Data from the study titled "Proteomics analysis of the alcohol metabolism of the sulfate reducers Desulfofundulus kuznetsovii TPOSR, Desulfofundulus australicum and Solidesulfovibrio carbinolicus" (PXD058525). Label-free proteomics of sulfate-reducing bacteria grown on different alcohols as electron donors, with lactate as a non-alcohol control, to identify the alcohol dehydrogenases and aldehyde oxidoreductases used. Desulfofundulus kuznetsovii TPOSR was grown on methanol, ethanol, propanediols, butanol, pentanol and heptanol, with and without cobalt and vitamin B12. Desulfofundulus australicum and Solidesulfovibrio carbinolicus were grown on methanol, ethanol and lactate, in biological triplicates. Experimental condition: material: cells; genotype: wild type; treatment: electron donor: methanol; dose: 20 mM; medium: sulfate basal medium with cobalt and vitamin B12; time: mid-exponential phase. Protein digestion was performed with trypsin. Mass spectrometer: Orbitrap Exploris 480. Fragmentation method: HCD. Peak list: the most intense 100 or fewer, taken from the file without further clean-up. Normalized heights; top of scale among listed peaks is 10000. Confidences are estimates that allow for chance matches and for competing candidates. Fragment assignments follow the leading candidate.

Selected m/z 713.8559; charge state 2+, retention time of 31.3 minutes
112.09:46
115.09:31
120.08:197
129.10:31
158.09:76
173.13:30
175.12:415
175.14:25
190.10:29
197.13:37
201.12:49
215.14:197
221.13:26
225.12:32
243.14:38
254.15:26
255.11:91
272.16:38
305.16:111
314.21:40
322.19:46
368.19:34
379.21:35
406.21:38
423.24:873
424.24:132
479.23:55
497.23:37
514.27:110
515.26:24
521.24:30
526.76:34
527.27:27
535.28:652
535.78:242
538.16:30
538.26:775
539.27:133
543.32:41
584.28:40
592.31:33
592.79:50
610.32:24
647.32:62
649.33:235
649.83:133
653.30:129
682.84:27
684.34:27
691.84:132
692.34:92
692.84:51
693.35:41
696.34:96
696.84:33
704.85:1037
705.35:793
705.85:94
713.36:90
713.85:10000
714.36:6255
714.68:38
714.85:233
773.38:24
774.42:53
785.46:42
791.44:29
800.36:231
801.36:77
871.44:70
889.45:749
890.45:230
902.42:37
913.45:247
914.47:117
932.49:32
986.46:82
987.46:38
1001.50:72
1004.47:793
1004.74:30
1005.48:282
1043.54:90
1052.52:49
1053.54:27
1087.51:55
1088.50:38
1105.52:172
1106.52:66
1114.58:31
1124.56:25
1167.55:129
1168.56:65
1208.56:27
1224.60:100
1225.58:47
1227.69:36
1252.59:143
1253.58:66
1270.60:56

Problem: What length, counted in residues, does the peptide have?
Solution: 11 residues long.

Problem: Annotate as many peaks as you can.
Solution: 175.12 y_1 +R | 322.19 y_2 +F | 423.24 y_3 +T | 538.26 y_4 +D | 653.30 y_5 +D | 800.36 y_6 +F | 913.45 y_7 +L | 535.28 y_8^2+ +R | 592.79 y_9^2+ +D | 649.33 y_10^2+ +I | 243.14 b_2 +EI | 514.27 b_4 +DR | 774.42 b_6 +LF | 889.45 b_7 +D | 1004.47 b_8 +D | 1105.52 b_9 +T | 1252.59 b_10 +F | 158.09 y_1-NH3 | 305.16 y_2-NH3 | 406.21 y_3-NH3 | 521.24 y_4-NH3 | 1052.52 y_8-NH3 | 526.76 y_8-NH3^2+ | 1167.55 y_9-NH3 | 584.28 y_9-NH3^2+ | 225.12 b_2-H2O | 610.32 b_5-NH3 | 871.44 b_7-H2O | 986.46 b_8-H2O | 1087.51 b_9-H2O | 215.14 a_2 | 704.85 precursor-H2O^2+ | 713.85 precursor^2+ | 112.09 imm R-NH3 | 120.08 imm F | 424.24 y_3 13C | 527.27 y_8-NH3^2+ 13C | 535.78 y_8^2+ 13C | 539.27 y_4 13C | 649.83 y_10^2+ 13C | 705.35 precursor-H2O^2+ 13C | 705.85 precursor-H2O^2+ 13C2 | 714.36 precursor^2+ 13C | 714.85 precursor^2+ 13C2 | 801.36 y_6 13C | 890.45 b_7 13C | 987.46 b_8-H2O 13C | 1005.48 b_8 13C | 1106.52 b_9 13C | 1168.56 y_9-NH3 13C

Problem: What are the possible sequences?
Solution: EIDRLFDDTFR (near certain)
Probable second peptide in the scan: TVLIVEDDPLSAR (2+, m/z 714.40): 201.12 b_2 | 314.21 b_3 | 543.32 y_5 | 773.38 y_7 | 902.42 y_8 | 1001.50 y_9 | 1114.58 y_10